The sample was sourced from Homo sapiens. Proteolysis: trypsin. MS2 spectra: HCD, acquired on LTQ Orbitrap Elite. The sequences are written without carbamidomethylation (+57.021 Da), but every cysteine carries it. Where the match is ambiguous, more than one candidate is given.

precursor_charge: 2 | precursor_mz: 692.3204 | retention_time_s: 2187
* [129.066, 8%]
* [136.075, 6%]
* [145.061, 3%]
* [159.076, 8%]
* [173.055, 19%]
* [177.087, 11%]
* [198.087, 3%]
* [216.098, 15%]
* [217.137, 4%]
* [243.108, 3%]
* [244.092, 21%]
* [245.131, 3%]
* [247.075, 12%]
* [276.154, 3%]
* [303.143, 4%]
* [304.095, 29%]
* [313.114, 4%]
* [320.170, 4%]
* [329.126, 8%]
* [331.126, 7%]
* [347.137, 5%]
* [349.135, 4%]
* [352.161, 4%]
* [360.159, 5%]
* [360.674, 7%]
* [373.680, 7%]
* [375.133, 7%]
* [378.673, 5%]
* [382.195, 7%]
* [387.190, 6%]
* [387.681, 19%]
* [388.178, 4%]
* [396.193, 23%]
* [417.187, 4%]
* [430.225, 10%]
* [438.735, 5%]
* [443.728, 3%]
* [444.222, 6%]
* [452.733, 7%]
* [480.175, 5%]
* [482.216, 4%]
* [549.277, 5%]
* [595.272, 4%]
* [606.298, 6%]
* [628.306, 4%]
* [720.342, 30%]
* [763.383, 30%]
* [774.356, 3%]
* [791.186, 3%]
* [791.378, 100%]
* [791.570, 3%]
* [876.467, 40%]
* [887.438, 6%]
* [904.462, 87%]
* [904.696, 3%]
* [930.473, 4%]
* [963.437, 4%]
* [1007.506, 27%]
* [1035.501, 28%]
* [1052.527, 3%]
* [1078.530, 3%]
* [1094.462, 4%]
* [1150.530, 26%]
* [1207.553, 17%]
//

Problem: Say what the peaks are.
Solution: 129.07: internal-AG, 136.08: Y immonium, 145.06: internal-DG-CO, 159.08: y2-H2O, 173.06: internal-DG, 177.09: y2, 216.10: y3-H2O, 217.14: internal-LM-CO, 243.11: internal-AGN, 244.09: internal-DGA, 245.13: internal-LM, 247.08: internal-MD, 303.14: b2-NH3, 304.10: internal-MDG, 320.17: b2, 331.13: y4-H2O, 349.14: y4, 352.16: b7-NH3++, 360.16: internal-LMD, 360.67: b7++, 375.13: internal-MDGA, 387.19: b8-H2O++, 387.68: b8-NH3++, 396.19: b8++, 443.73: b9-H2O++, 444.22: b9-NH3++, 452.73: b9++, 480.18: y5, 549.28: b5, 595.27: b12-H2O++, 606.30: b6, 720.34: b7, 763.38: a8, 774.36: b8-NH3, 791.38: b8, 876.47: a9, 887.44: b9-NH3, 904.46: b9, 1007.51: a10, 1035.50: b10, 1150.53: b11, 1207.55: b12

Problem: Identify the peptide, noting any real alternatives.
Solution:
  YRGTAGNALMDGAS (confidence 99%)

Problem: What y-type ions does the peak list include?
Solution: y2, y4 and y5.